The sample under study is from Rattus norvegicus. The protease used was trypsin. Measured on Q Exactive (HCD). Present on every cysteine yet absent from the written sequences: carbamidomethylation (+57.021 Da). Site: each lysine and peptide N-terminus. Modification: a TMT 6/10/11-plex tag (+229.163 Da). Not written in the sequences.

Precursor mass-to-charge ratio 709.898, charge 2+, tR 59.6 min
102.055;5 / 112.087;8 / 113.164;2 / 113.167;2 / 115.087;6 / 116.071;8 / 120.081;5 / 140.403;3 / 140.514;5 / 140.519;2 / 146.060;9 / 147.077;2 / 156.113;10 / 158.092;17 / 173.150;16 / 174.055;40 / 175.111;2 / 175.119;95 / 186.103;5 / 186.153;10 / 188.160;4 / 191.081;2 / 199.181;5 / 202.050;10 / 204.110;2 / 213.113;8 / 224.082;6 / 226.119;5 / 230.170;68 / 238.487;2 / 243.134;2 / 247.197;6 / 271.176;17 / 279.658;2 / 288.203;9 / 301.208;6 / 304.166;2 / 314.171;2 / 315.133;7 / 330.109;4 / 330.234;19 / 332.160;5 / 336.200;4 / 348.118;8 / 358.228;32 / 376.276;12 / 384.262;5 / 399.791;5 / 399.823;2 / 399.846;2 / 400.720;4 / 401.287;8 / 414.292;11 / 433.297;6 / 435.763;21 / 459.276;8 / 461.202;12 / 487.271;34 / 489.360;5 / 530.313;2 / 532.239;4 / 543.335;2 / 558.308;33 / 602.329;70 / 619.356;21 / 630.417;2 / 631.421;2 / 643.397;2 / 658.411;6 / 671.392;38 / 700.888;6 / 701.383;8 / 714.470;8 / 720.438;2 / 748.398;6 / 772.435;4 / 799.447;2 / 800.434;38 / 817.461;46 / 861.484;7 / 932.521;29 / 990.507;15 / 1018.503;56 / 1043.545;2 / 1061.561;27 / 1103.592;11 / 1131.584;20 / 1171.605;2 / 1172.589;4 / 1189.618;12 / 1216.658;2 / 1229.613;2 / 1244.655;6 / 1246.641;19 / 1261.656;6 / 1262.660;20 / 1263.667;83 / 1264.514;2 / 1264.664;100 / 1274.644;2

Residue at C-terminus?
Arginine (R)

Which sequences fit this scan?
QEALEW[Dioxidation]LLR (90%)

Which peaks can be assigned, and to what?
y1 (175.119), y4-NH3 (602.329), whole tag (230.170), b6 (1018.503), b4 (671.392), b5 (800.434), b2 (487.271), b3 (558.308), b1 (358.228), y7 (932.521), y8 (1061.561), y4 (619.356), b7 (1131.584), a1 (330.234), y1-NH3 (158.092), y2-NH3 (271.176), a6 (990.507), int. LEW[Dioxidation] (461.202), a7 (1103.592), y2 (288.203), y3 (401.287), a2 (459.276), R-NH3 immonium (112.087), prec-NH3++ (701.383), int. EW[Dioxidation] (348.118), y6 (861.484), y5 (748.398), prec-H2O++ (700.888), int. W[Dioxidation]L (332.160), E immonium (102.055), y3-NH3 (384.262), a5 (772.435), int. ALEW[Dioxidation] (532.239), int. EW[Dioxidation]-H2O (330.109), a4 (643.397), int. W[Dioxidation]L-CO (304.166), a3 (530.313), int. EAL (314.171), y8-H2O (1043.545), int. LE (243.134)